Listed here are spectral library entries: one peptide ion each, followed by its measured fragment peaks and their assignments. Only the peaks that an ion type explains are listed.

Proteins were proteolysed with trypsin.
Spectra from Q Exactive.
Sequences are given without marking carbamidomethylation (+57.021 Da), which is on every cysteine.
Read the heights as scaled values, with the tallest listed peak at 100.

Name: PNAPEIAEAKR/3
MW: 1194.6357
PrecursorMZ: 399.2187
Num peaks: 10
158.092 12 y1-NH3
175.119 100 y1
212.103 11 b2
283.139 9 b3
374.249 13 y3
503.293 27 y4
509.234 8 b5
574.329 33 y5
687.413 14 y6
816.458 10 y7
Confidence: very strong

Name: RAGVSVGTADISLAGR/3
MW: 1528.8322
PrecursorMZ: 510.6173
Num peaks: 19
175.119 100 y1
232.140 14 y2
303.177 19 y3
416.259 19 y4
453.256 12 b5-H2O
471.267 24 b5
472.251 11 y10-NH3(2+)
503.293 72 y5
542.342 14 a6
570.338 23 b6
616.378 29 y6
627.360 22 b7
710.395 12 b8-H2O
728.404 11 b8
731.405 36 y7
802.441 13 y8
896.461 17 b10-H2O
914.467 39 b10
960.513 10 y10
Confidence: very strong

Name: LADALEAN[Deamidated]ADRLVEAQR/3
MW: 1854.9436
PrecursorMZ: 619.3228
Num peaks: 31
157.134 56 a2
175.119 67 y1
185.129 41 b2
185.165 14 LV-CO internal
187.071 20 AD internal
201.124 24 VE-CO internal
213.160 10 LV internal
215.139 21 LE-CO internal
229.118 8 VE internal
243.134 12 LE internal
258.108 15 ADA internal
300.155 45 b3
343.197 9 a4
371.192 12 b4
374.215 17 y3
436.259 23 y7(2+)
503.256 7 y4
529.291 100 y9(2+)
578.292 8 y10-NH3(2+)
586.804 46 y10(2+)
602.321 8 y5
622.323 48 y11(2+)
677.841 9 y12-H2O(2+)
686.845 39 y12(2+)
734.388 16 y13-H2O(2+)
743.386 39 y13(2+)
778.905 41 y14(2+)
827.411 3 y15-H2O(2+)
827.908 7 y15-NH3(2+)
836.418 73 y15(2+)
871.938 37 y16(2+)
Confidence: very strong